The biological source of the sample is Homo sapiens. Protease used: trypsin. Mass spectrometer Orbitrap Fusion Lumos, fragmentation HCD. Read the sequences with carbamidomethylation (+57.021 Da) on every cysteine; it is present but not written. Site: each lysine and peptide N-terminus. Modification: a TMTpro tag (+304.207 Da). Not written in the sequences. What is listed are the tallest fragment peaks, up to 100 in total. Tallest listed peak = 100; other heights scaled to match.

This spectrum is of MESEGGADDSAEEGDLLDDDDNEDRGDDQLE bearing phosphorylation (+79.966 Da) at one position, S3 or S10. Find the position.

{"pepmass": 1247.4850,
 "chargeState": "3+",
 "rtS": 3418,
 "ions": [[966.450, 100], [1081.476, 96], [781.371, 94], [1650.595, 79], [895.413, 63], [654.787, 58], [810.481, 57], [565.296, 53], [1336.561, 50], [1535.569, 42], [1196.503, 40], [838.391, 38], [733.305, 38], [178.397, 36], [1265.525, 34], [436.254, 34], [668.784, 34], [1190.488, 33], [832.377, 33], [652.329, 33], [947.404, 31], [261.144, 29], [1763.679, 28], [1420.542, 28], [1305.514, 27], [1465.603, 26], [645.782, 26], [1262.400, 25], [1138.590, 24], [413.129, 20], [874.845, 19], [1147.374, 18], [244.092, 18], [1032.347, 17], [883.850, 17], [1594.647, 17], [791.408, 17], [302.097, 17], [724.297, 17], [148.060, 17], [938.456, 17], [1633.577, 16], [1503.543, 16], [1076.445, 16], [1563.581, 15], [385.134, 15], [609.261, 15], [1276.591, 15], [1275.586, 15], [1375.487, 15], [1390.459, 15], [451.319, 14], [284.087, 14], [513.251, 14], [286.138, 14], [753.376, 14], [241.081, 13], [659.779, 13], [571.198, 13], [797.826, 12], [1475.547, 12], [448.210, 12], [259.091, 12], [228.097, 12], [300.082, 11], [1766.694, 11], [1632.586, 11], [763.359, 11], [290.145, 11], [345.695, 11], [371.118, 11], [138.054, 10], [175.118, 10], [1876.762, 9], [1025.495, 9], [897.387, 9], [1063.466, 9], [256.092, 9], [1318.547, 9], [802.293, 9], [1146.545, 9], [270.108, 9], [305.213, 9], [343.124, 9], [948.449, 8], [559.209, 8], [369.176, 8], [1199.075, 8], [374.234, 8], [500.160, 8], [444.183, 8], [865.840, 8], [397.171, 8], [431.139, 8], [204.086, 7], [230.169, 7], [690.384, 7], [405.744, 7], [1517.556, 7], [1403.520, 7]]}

The site of modification is S10; the peptide is MESEGGADDS(+79.97)AEEGDLLDDDDNEDRGDDQLE. On the basis of b4 at 781.371, b7 at 966.450 and b8 at 1081.476, the site that fits is S10, not S3.

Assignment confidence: confident
Marked peaks: 148.060: y1, 241.081: int. EE-18, 244.092: int. NE, 259.091: int. EE, 261.144: y2, 286.138: int. GDL, 302.097: int. ADD, 305.213: whole tag, 431.139: int. EEGD, 436.254: b1, 444.183: int. DRGD, 565.296: b2, 652.329: b3, 753.376: a4, 763.359: b4-18, 781.371: b4, 832.377: y7, 838.391: b5, 895.413: b6, 938.456: a7, 947.404: y8, 966.450: b7, 1063.466: b8-18, 1076.445: y9, 1081.476: b8, 1190.488: y10, 1196.503: b9, 1265.525: b10-98, 1305.514: y11, 1336.561: b11-98, 1403.520: y12-17, 1420.542: y12, 1465.603: b12-98, 1517.556: y13-18, 1535.569: y13, 1563.581: b12, 1594.647: b13-98, 1632.586: y14-18, 1633.577: y14-17, 1650.595: y14, 1763.679: y15, 1766.694: b15-98, 1876.762: y16